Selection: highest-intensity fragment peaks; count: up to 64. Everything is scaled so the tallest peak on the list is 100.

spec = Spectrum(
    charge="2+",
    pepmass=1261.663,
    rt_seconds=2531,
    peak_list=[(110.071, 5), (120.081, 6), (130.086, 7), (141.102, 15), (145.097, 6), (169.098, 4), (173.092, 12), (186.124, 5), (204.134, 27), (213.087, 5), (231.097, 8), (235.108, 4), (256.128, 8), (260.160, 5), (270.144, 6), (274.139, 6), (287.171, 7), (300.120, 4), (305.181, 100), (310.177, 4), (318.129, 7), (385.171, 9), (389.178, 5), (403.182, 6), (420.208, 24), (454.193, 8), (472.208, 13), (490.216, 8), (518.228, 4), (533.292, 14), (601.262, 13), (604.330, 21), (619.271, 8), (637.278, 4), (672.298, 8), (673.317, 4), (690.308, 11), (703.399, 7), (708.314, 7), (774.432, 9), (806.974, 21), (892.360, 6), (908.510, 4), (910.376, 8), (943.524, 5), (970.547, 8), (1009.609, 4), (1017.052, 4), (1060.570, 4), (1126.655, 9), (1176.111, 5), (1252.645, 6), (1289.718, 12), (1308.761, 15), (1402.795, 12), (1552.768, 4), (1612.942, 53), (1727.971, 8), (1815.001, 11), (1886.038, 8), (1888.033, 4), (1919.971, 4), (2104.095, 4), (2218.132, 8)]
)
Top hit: TATESFASDPILYRPVAVALDTKG
Probability correct: 99%
Modified residues: none
Formula: C113H180N28O37
Matched intensity: 81%
Cleavages seen: 19 of 23
Observed mass: 2521.311 Da
Order not fixed by the main ion series: T1-A2, P10-I11, P15-V16, K23-G24
Assignments:
- y3, 305.181
- y15, 1612.942
- y2, 204.134
- y4, 420.208
- y6, 604.330
- y15^2, 806.974
- y5, 533.292
- b5-H2O, 472.208
- b2, 173.092
- y13, 1402.795
- y12, 1289.718
- b7-H2O, 690.308
- y17, 1815.001
- y11, 1126.655
- b4-H2O, 385.171
- y8, 774.432
- y18, 1886.038
- b6-H2O, 619.271
- b9, 910.376
- y16, 1727.971
- b21, 2218.132
- b3-H2O, 256.128
- internal-TE, 231.097
- b5, 490.216
- y10, 970.547
- y7, 703.399
- b7, 708.314
- internal-TES, 318.129
- y3-H2O, 287.171
- b4, 403.182
- b3, 274.139
- b9-H2O, 892.360
- p-H2O^2, 1252.645
- imm(F), 120.081
- a2, 145.097
- y18^2, 943.524
- internal-DP, 213.087
- y2-H2O, 186.124
- internal-SDP, 300.120
- y19^2, 1017.052
- y20^2, 1060.570
- b14, 1552.768
- b6, 637.278
- internal-SF, 235.108

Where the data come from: The analysed material came from Homo sapiens. Fragmentation used: HCD.